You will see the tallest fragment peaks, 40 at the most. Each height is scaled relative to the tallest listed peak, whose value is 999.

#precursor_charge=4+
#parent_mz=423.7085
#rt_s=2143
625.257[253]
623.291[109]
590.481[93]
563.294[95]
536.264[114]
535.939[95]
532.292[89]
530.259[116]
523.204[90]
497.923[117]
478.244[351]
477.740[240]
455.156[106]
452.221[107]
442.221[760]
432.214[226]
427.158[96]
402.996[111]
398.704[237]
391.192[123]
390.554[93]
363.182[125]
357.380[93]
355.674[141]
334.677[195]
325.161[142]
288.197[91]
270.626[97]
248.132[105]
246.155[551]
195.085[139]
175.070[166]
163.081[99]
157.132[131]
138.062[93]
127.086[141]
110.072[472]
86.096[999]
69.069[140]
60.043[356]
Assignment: SDDHIGIASAGHVADAR [99%]
PTMs: none | Backbone bonds with an ion: 9 of 16 | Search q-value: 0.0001
Ion assignments:
60.043	a1
86.096	Imm-L/I
110.072	Imm-H
175.070	a2
195.085	GH internal
246.155	y2
334.677	y6++
363.182	y7++
398.704	y8++
427.158	a4
432.214	y4
442.221	y9++
455.156	b4
477.740	y10++
625.257	b6

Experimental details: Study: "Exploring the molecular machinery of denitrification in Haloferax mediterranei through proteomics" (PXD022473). The sample originates from Haloferax mediterranei ATCC 33500. Conditions of this sample: strain: R-4 (ATCC 33500); material: membrane fraction (detergent micelles); genotype: wild type; treatment: anaerobic with 50 mM nitrate (denitrifying); time: 6 days anaerobic incubation; medium: 20% salt water with 0.5% yeast extract; extract: Triton X-100 solubilised membrane proteins; method: reversed-phase peptide LC, positive ESI QTOF, Auto MS/MS. For digestion, trypsin was used. The technique used to fragment the peptides was CID.